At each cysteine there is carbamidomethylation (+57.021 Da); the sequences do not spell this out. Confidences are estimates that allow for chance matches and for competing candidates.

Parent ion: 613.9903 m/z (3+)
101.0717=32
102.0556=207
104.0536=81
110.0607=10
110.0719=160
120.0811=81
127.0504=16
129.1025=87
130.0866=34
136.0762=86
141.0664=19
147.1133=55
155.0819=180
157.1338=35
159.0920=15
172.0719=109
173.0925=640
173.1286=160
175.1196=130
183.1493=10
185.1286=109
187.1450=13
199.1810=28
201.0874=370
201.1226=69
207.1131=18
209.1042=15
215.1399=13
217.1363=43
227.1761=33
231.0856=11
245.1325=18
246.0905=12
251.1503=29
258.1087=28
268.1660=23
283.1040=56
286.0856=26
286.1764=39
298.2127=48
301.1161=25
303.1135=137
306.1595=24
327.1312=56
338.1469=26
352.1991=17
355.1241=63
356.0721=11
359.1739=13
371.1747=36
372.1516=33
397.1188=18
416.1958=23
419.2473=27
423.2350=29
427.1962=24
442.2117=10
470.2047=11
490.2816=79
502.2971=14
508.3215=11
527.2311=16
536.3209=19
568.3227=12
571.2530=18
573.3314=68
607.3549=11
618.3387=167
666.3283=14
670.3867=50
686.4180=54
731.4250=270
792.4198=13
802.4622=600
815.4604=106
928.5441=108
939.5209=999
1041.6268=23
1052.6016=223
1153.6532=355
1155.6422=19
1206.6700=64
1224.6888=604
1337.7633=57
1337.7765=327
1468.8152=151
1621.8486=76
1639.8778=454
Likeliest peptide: AEGNMLATLHALQALMR, 0.99
Mods: none
Calculated mass: 1838.9495 Da
Bond coverage: 15 of 16
Protein match: Uncharacterized protein (Tb11.02.0010, Q386R9)
Position in protein: 32-48
Residues whose order the peaks leave open: A1-E2
What each peak is: 939.5209 -> y8, 173.0925 -> a2, 1224.6888 -> y11, 802.4622 -> y7, 1639.8778 -> y15, 201.0874 -> b2, 1153.6532 -> y10, 1337.7765 -> y12, 731.4250 -> y6, 1052.6016 -> y9, 102.0556 -> imm E, 618.3387 -> y5, 110.0719 -> imm H, 1468.8152 -> y13, 303.1135 -> int GNM, 175.1196 -> y1, 185.1286 -> int LA, 172.0719 -> int GN, 104.0536 -> imm M, 490.2816 -> y4, 1206.6700 -> y11-18, 355.1241 -> b4-17, 283.1040 -> int EGN-18, 217.1363 -> int ML-28, 286.1764 -> int LAT, 157.1338 -> int LA-28, 372.1516 -> b4, 101.0717 -> imm Q, 423.2350 -> int ATLH, 251.1503 -> int LH, 258.1087 -> b3, 419.2473 -> y3, 301.1161 -> int EGN, 306.1595 -> y2, 416.1958 -> int GNML, 268.1660 -> int LAT-18, 245.1325 -> int ML, 352.1991 -> int TLH, 209.1042 -> int HA, 215.1399 -> int TL, 359.1739 -> int NML, 187.1450 -> int TL-28, 246.0905 -> int NM, 568.3227 -> y10-18(2+)

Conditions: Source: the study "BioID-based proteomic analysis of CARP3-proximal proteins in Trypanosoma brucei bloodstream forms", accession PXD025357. The sample was obtained from Trypanosoma brucei. Enzyme used for proteolysis: trypsin. Acquisition was done on Q Exactive. Where isotope peaks gave a fragment's charge, it was converted to its singly charged m/z.